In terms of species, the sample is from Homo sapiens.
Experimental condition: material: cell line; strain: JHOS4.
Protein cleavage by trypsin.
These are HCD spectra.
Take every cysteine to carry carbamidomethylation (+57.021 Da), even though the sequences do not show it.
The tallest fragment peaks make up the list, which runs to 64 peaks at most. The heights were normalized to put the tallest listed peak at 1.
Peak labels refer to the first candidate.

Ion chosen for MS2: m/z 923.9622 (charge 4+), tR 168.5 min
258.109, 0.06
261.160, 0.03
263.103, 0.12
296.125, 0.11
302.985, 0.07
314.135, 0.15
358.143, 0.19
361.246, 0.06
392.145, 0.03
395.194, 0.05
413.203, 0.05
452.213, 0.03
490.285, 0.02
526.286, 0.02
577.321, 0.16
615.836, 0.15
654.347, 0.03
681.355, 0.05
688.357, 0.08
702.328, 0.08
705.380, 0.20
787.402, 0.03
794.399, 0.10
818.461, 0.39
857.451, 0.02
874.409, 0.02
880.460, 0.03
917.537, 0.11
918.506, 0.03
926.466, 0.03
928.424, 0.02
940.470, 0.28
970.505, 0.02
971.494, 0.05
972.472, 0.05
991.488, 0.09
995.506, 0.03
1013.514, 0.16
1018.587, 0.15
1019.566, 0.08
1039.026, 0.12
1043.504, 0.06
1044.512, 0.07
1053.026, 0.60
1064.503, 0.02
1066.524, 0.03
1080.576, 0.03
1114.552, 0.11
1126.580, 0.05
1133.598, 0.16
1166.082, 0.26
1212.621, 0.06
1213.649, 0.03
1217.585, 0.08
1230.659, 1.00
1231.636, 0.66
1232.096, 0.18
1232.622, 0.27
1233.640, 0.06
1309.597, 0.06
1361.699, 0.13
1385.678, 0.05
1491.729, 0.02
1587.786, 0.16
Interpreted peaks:
263.103,b2
296.125,internal-PDT-H2O
314.135,internal-PDT
358.143,internal-PEM
361.246,y3
392.145,b3
413.203,internal-PDTV
452.213,internal-EPQP
490.285,y4
526.286,internal-PDTVL
577.321,y5
615.836,y11++
654.347,internal-PDTVLQ
681.355,y12++
688.357,y6-NH3
705.380,y6
794.399,y14++
818.461,y7
917.537,y8
940.470,b17++
971.494,y17++
972.472,b8
1018.587,y9
1043.504,b9
1044.512,b19-NH3++
1053.026,b19++
1114.552,b10
1133.598,y10
1166.082,b21++
1213.649,y11-NH3
1230.659,y11
1232.096,y22-H2O++
1232.622,y22-NH3++
1361.699,y12
1587.786,y14
Candidate sequences:
1. DFEPERVVAAPQRPGTEPQPEMPDTVLQSETLK picked at isotope +1 (confidence 0.90)
Share of listed intensity explained: 73%
Order taken from the database: D1-F2, P4-V8, P11-T16, P18-Q19, P20-E21, T31-K33